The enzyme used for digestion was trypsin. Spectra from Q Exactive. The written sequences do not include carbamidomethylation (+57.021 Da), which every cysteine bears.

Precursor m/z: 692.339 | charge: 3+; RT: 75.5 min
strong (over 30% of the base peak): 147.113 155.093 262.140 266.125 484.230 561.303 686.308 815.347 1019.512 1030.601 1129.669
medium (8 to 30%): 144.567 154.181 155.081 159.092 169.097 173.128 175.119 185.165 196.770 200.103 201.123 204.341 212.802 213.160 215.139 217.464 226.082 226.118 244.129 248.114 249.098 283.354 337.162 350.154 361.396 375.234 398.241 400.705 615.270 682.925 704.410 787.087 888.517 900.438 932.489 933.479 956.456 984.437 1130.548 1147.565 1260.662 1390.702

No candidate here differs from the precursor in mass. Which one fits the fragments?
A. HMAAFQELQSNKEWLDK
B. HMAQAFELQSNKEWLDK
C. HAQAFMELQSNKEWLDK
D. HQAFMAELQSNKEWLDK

Answer: D
Count the b and y ions that match: 9 for A, 9 for B, 10 for C and 13 for D.

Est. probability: 99%
Assigned peaks:
* 147.113 = y1 +K
* 262.140 = y2 +D
* 561.303 = y4 +WL
* 932.489 = y7 +NKE
* 1019.512 = y8 +S
* 1147.565 = y9 +Q
* 1260.662 = y10 +L
* 266.125 = b2 +HQ
* 337.162 = b3 +A
* 484.230 = b4 +F
* 615.270 = b5 +M
* 686.308 = b6 +A
* 815.347 = b7 +E
* 244.129 = y2-H2O
* 1130.548 = y9-NH3
* 248.114 = b2-H2O
* 249.098 = b2-NH3
* 200.103 = int(QA)
* 350.154 = int(AFM)
* 159.092 = imm. W